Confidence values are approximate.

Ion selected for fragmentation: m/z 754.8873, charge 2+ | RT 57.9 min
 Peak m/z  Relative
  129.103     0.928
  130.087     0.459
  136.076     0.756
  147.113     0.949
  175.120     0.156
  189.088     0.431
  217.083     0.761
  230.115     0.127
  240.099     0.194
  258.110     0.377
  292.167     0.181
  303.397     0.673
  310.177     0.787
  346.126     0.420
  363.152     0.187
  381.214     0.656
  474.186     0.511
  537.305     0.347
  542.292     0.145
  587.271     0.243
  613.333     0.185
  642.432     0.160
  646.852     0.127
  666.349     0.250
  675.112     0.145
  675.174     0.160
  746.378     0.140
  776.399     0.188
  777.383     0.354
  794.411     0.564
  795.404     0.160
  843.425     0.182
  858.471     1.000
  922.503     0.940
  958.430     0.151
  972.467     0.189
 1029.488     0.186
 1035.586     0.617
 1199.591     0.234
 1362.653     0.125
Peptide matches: {"SEEQLKQEGVAYK": 0.99}
Mods: none
Molecular formula: C65H105N17O24
Calculated mass: 1507.7518 Da
Intensity explained: 80%
Backbone bonds with an ion: 11 of 12
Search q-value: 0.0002
Measured neutral mass: 1507.760 Da
Interpreted peaks: 147.113 y1, 922.503 y8, 129.103 y1-H2O, 310.177 y2, 217.083 b2, 136.076 Imm-Y, 381.214 y3, 1035.586 y9, 794.411 y7, 474.186 b4, 130.087 y1-NH3, 189.088 a2, 346.126 b3, 258.110 int EQ, 777.383 y7-NH3, 537.305 y5, 666.349 y6, 587.271 b5, 1199.591 b11, 240.099 int EQ-H2O, 972.467 b8, 776.399 y7-H2O, 1029.488 b9, 843.425 b7, 292.167 y2-H2O, 746.378 prec-NH3++, 230.115 int EQ-CO, 646.852 y11++, 1362.653 b12

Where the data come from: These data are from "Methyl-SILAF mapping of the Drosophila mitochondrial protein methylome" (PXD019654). The sample was prepared from Drosophila melanogaster. Digestion: trypsin. MS2 fragmentation method: HCD.